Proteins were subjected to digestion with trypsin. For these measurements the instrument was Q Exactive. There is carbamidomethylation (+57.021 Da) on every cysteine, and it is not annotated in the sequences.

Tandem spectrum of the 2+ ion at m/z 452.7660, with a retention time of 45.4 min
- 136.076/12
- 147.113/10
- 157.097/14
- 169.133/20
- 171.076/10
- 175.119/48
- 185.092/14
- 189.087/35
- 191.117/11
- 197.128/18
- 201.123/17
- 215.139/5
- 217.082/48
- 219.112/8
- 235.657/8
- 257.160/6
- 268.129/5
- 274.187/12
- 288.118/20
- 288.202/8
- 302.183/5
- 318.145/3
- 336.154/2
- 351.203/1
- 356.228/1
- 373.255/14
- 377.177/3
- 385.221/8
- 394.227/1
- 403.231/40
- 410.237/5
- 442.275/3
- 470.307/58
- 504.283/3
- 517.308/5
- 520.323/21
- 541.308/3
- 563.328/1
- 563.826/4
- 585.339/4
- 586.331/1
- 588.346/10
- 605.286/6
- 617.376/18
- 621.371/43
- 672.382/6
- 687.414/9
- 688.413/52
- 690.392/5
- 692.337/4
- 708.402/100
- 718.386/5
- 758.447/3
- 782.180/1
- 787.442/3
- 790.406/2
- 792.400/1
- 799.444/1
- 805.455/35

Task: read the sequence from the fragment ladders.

The neutral mass of the precursor (m/z 452.7660, 2+) is 903.517 Da.

The y series is read from the C-terminus and starts from water plus a proton (19.018):
y1 175.119: +156.101 = R
y2 274.187: +99.068 = V
y3 373.255: +99.068 = V
y4 520.323: +147.068 = F
y5 621.371: +101.048 = T
y6 708.402: +87.031 = S
y7 805.455: +97.053 = P
The whole peptide (MH+) lies 99.07 above the last y ion, matching V

The matching sequence is VPSTFVVR, which has a calculated mass of 903.518 Da.

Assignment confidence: confident
Matched peaks: 175.119 -> y1 | 274.187 -> y2 | 373.255 -> y3 | 520.323 -> y4 | 621.371 -> y5 | 708.402 -> y6 | 805.455 -> y7 | 403.231 -> y7++ | 197.128 -> b2 | 257.160 -> y2-NH3 | 356.228 -> y3-NH3 | 302.183 -> y5-H2O++ | 690.392 -> y6-H2O | 787.442 -> y7-H2O | 394.227 -> y7-H2O++ | 169.133 -> a2 | 157.097 -> internal-PS-CO | 171.076 -> internal-ST-H2O | 185.092 -> internal-PS | 189.087 -> internal-ST | 318.145 -> internal-STF-H2O | 336.154 -> internal-STF